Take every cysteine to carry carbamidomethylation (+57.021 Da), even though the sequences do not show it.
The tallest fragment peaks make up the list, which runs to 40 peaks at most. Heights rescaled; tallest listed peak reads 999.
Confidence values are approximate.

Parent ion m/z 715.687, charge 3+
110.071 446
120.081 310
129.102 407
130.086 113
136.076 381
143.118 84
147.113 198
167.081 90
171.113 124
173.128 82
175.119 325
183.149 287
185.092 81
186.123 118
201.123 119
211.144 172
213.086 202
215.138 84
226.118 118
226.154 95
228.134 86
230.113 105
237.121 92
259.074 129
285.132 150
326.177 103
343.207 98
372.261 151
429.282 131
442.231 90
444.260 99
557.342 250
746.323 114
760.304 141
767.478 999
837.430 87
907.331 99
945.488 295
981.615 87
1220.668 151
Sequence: FHSDCLM[Oxidation]QETLPILTPAR, 99%
PTMs: oxidation on M7
Elemental formula: C93H149N25O29S2
Calculated mass: 2144.0394 Da
Explained intensity: 52%
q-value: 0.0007
Matched peaks: y7 at 767.478, imm. H at 110.071, y1 at 175.119, imm. F at 120.081, internal LP-28 at 183.149, y5 at 557.342, internal LP at 211.144, y11-18 at 1220.668, b2 at 285.132, b6 at 760.304, y3-17 at 326.177, y4 at 444.260, b7 at 907.331, y3 at 343.207, y9 at 981.615, internal TL at 215.138

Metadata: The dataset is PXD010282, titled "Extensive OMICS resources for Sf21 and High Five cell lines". Species listed for the study: Spodoptera frugiperda and Trichoplusia ni. Recorded for this sample: strain: Sf21; material: cells; extract: tryptic peptides, high pH reversed-phase prefractionated; method: MaxQuant Andromeda peak list, HCD FTMS. Protease for the digest: trypsin. Note that fragments of known charge are reported as if singly charged.